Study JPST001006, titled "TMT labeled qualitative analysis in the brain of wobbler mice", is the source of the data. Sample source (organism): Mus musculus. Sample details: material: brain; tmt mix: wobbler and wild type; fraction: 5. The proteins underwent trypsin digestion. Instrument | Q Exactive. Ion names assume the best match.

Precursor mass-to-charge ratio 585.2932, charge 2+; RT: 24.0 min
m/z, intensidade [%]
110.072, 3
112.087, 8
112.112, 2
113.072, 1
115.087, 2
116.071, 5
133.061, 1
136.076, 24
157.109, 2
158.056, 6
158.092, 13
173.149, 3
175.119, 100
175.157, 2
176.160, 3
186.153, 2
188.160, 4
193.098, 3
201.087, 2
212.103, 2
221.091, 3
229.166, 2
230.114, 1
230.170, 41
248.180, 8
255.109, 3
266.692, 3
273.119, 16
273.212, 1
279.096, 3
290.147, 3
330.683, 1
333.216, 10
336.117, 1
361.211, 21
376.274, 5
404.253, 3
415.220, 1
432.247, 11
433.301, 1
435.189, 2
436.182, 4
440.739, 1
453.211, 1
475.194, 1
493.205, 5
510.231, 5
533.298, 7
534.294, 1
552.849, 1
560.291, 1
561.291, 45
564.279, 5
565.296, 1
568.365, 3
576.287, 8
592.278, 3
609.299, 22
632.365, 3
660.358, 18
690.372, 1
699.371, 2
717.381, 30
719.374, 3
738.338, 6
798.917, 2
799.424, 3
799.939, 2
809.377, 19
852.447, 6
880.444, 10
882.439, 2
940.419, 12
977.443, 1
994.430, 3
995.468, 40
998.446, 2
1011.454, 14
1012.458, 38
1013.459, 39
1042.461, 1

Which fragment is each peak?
{"y1+ +R": 175.119, "y2+ +D": 290.147, "y3+ +Y": 453.211, "y4+ +G": 510.231, "y5+ +V": 609.299, "y6+ +E": 738.338, "y7+ +A": 809.377, "b1+ +[TMT6plex]-M": 361.211, "b2+ +A": 432.247, "b3+ +E": 561.291, "b4+ +V": 660.358, "b5+ +G": 717.381, "b6+ +Y": 880.444, "b7+ +D": 995.468, "y1-H2O+": 157.109, "y1-NH3+": 158.092, "y2-NH3+": 273.119, "y3-NH3+": 436.182, "y4-NH3+": 493.205, "y5-NH3+": 592.278, "b5-H2O+": 699.371, "a1+": 333.216, "a2+": 404.253, "a3+": 533.298, "a4+": 632.365, "a6+": 852.447, "precursor-H2O++": 576.287, "int. GY-CO": 193.098, "int. AE": 201.087, "int. GY": 221.091, "int. YD": 279.096, "int. GYD": 336.117, "int. VGYD": 435.189, "immonium R-NH3": 112.087, "immonium Y": 136.076, "cleaved tag": 230.170}

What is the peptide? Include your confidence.
[TMT6plex]-MAEVGYDR
Confidence: very high

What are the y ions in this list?
y1, y2, y3, y4, y5, y6 and y7.

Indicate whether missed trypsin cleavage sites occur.
Missed cleavages: none.

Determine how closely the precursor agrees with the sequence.
-2.6 ppm, based on a calculated m/z of 585.2948.

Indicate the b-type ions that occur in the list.
b1, b2, b3, b4, b5, b6 and b7.